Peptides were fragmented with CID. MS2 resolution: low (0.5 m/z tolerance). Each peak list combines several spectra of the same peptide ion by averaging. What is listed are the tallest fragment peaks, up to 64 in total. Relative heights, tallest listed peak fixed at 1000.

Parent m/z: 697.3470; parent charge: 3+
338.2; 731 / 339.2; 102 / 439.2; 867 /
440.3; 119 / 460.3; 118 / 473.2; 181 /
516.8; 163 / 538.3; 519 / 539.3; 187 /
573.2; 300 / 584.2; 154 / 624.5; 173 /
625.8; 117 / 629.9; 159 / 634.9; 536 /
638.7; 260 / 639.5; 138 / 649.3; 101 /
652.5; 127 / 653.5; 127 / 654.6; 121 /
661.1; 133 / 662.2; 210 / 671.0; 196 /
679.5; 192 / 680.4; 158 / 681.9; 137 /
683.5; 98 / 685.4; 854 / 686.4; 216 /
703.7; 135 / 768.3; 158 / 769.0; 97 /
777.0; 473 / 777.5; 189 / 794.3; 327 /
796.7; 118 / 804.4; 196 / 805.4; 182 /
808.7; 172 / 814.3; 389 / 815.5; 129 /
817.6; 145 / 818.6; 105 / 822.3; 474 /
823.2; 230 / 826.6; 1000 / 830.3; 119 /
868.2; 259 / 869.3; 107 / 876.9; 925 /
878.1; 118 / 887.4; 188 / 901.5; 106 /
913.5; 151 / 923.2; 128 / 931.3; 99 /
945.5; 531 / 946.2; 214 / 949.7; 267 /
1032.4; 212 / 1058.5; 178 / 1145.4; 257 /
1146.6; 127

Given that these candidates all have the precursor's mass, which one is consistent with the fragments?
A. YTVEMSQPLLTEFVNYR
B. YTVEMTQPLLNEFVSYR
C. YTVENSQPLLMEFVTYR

C, namely YTVENSQPLLMEFVTYR.

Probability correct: 99%
Peak annotations: 338.2 [y2], 439.2 [y3], 440.3 [y3 isotope], 460.3 [b8^2+], 516.8 [b9^2+], 538.3 [y4], 539.3 [y4 isotope], 573.2 [b10^2+], 634.9 [y10^2+], 638.7 [b11^2+], 685.4 [y5], 686.4 [y5 isotope], 777.0 [b13^2+], 804.4 [b7-18], 814.3 [y6], 822.3 [b7], 823.2 [b7 isotope], 826.6 [b14^2+], 876.9 [b15^2+], 913.5 [y15^2+], 945.5 [y7], 1032.4 [b9], 1058.5 [y8]